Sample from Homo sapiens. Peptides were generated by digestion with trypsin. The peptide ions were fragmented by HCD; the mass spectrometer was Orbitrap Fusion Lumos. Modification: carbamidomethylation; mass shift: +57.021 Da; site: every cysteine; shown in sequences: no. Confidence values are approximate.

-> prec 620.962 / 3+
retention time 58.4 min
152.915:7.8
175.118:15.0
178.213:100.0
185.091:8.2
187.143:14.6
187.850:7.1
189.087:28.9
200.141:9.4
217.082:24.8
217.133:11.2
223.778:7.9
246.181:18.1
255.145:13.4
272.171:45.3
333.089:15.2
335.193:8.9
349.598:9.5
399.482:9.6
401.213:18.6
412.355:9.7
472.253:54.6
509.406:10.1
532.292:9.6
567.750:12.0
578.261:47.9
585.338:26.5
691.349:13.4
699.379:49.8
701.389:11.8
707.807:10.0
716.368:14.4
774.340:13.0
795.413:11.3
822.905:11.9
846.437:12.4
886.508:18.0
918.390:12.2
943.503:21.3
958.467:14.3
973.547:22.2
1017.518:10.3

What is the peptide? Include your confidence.
  SESQK(gg)EDPFNIAEPR 99%

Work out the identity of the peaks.
y(4) 472.253
y(6) 699.379
y(2) 272.171
a(2) 189.087
y(5) 585.338
b(2) 217.082
y(8) 943.503
y(3) 401.213
y(1) 175.118
y(2)-NH3 255.145
y(7) 846.437
b(7) 918.390
y(13) 2+ 822.905

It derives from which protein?
Zinc finger protein 281 (ZNF281, Q9Y2X9), residues 618 to 632.

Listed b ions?
b2 and b7.

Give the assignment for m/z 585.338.
That peak, m/z 585.338, is y(5): the last 5 residues (IAEPR), charge 1+.